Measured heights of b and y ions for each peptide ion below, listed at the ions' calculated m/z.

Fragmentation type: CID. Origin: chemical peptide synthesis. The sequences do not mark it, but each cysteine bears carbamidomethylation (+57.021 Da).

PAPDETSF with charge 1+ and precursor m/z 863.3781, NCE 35
381.1768 60 b4
483.2086 10 y4
510.2195 90 b5
611.2672 120 b6
695.2883 999 y6
698.2991 120 b7
766.3254 60 y7

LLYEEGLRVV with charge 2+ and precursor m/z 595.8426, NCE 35
217.1547 140 y2
227.1754 150 b2
272.1843 10 y5++
373.2558 280 y3
390.2387 60 b3
482.7585 340 y8++
486.3398 70 y4
487.7689 999 b8++
519.2813 90 b4
537.3031 859 b9++
539.3006 30 y9++
543.3613 300 y5
648.3239 110 b5
672.4039 210 y6
705.3454 40 b6
801.4465 220 y7
818.4294 140 b7
964.5098 470 y8
974.5306 480 b8
1073.5990 80 b9

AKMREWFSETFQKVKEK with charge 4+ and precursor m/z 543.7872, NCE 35
200.1394 20 b2
244.1441 20 b4++
276.1554 20 y2
308.6654 20 b5++
380.2398 10 y6++
401.7051 40 b6++
404.2504 20 y3
408.5592 10 y10+++
453.7740 10 y7++
457.5820 10 y11+++
475.2393 60 b7++
487.2809 20 b4
503.3188 60 y4
504.2979 100 y8++
514.5784 20 b12+++
519.6085 80 y12+++
568.8192 30 y9++
583.2766 60 b9++
590.2995 20 b14+++
612.3351 140 y10++
614.6563 50 y14+++
616.3235 30 b5
631.4138 50 y5
632.9978 50 b15+++
633.8004 80 b10++
658.3365 999 y15+++
676.0120 130 b16+++
685.8694 90 y11++
701.0348 170 y16+++
707.3347 60 b11++
759.4723 30 y6
771.3639 50 b12++
778.9090 20 y12++
802.4028 20 b6
835.4114 30 b13++
843.4303 20 y13++
884.9456 30 b14++
906.5407 10 y7
949.4713 20 b7

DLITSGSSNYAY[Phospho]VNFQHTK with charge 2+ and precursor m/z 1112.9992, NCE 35
342.2024 20 b3
385.2194 110 y3
443.2500 50 b4
513.2780 130 y4
530.2820 30 b5
587.3035 40 b6
594.2659 20 y9++
660.3464 240 y5
674.3356 70 b7
732.8190 50 y11++
761.3676 40 b8
774.3893 909 y6
776.3350 40 y12++
819.8511 60 y13++
848.3618 200 y14++
873.4577 959 y7
875.4105 100 b9
891.8778 380 y15++
942.4016 999 y16++
989.4225 140 b17++
998.9437 270 y17++
1038.4739 370 b10
1039.9464 80 b18++
1055.4857 619 y18++
1116.4874 70 y8
1187.5245 719 y9
1350.5878 519 y10
1352.5406 230 b12
1451.6090 240 b13
1464.6307 340 y11
1551.6628 380 y12
1565.6520 70 b14
1638.6948 170 y13
1695.7163 350 y14
1712.7203 100 b15
1782.7483 180 y15
1840.7789 50 b16
1883.7960 130 y16
1977.8379 60 b17

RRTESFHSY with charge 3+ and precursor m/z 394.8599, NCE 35
182.0812 80 y1
269.1132 200 y2
272.1535 40 b4++
315.6695 20 b5++
389.2037 250 b6++
435.6851 70 y7++
457.7332 999 b7++
501.2492 380 b8++
553.2405 70 y4

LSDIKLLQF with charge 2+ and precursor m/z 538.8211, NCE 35
166.0863 330 y1
201.1234 170 b2
279.1683 20 b5++
294.1448 260 y2
316.1503 150 b3
324.7076 10 y5++
392.2524 60 b7++
407.2289 80 y3
429.2344 260 b4
438.7631 60 y7++
456.2816 629 b8++
482.2791 80 y8++
520.3130 470 y4
557.3293 100 b5
648.4079 300 y5
670.4134 100 b6
761.4920 120 y6
783.4974 759 b7
876.5189 500 y7
911.5560 999 b8
963.5510 130 y8

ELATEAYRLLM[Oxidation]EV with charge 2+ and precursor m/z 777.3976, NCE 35
243.1339 10 b2
247.1288 20 y2
314.1711 20 b3
394.1642 270 y3
507.2483 100 y4
524.2771 30 b9++
544.2613 30 b5
580.8192 30 b10++
615.2985 50 b6
620.3324 140 y5
654.3369 320 b11++
656.3343 20 y11++
712.8763 180 y12++
718.8582 999 b12++
934.4629 190 b8
939.4968 140 y7
1010.5339 120 y8
1047.5470 170 b9
1139.5765 50 y9
1160.6310 609 b10
1240.6241 70 y10
1307.6664 230 b11
1311.6613 40 y11

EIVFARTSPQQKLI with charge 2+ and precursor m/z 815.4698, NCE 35
342.2024 10 b3
373.2809 30 y3
501.3395 10 y4
629.3329 40 b11++
629.3981 20 y5
644.8723 10 y11++
693.3804 60 b12++
694.4064 60 y12++
716.4090 60 b6
726.4509 120 y6
749.9225 999 b13++
750.9485 120 y13++
904.4887 280 b8
914.5306 20 y8
1070.6317 20 y9
1129.6000 120 b10
1141.6688 20 y10
1257.6586 170 b11
1288.7372 30 y11
1385.7535 30 b12

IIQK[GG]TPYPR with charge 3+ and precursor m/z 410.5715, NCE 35
227.1754 260 b2
266.6476 370 y4++
272.1717 100 y2
299.1896 30 b4++
317.1714 60 y5++
349.7134 579 b5++
355.2340 140 b3
398.2398 130 b6++
435.2350 60 y3
438.2403 120 y6++
479.7715 100 b7++
502.2696 799 y7++
532.2878 999 y4
558.8116 110 y8++
597.3719 20 b4
633.3355 20 y5
698.4196 90 b5

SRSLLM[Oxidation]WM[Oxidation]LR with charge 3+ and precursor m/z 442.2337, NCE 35
175.1190 98 y1
244.1404 33 b2
279.1739 98 b5++
288.2030 279 y2
311.1625 213 y4++
331.1725 49 b3
352.6916 982 b6++
384.6802 852 y5++
435.2384 229 y3
519.2490 311 b8++
541.2803 16 y8++
557.3406 540 b5
575.7910 82 b9++
621.3177 999 y4
704.3760 147 b6
768.3531 213 y5

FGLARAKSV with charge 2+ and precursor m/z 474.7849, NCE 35
205.0972 390 b2
273.1634 60 b5++
316.1979 20 y6++
318.1812 70 b3
333.2133 40 y3
372.7294 649 b7++
389.2183 20 b4
401.2507 310 y8++
404.2504 40 y4
416.2454 999 b8++
545.3195 90 b5
560.3515 100 y5
616.3566 70 b6
631.3886 320 y6
744.4727 819 y7
801.4941 110 y8
831.4835 20 b8

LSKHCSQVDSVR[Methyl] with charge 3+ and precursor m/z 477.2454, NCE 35
189.1346 160 y1
201.1234 210 b2
233.6423 10 b4++
245.6346 10 y4++
288.2030 50 y2
295.1689 70 y5++
313.6576 60 b5++
329.2183 50 b3
357.1736 160 b6++
359.1981 40 y6++
375.2350 500 y3
402.7141 130 y7++
421.2029 290 b7++
466.2773 200 b4
470.7371 929 b8++
482.7295 40 y8++
490.2620 999 y4
528.2505 340 b9++
551.2589 440 y9++
571.7666 100 b10++
589.3304 819 y5
615.3064 629 y10++
626.3079 110 b5
658.8224 879 y11++
713.3399 50 b6
717.3890 130 y6
804.4210 50 y7
841.3985 50 b7
964.4517 20 y8
1101.5106 10 y9

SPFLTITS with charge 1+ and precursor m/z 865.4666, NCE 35
332.1605 30 b3
445.2445 90 b4
534.3134 20 y5
546.2922 180 b5
659.3763 460 b6
681.3818 20 y6
760.4240 999 b7
778.4345 10 y7

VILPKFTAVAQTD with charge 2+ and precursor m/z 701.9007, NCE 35
213.1598 60 b2
235.0925 80 y2
326.2438 190 b3
363.1510 90 y3
400.2574 50 b7++
423.2966 20 b4
434.1881 220 y4
435.7760 30 b8++
485.3102 50 b9++
490.7560 50 y9++
520.8288 80 b10++
533.2566 90 y5
539.2824 390 y10++
551.3915 90 b5
584.8581 330 b11++
595.8244 420 y11++
604.2937 170 y6
635.3819 999 b12++
652.3665 240 y12++
799.5076 140 b7
852.4098 100 y8
870.5447 140 b8
969.6132 729 b9
980.5048 280 y9
1040.6503 270 b10
1077.5575 639 y10
1168.7089 220 b11
1190.6416 120 y11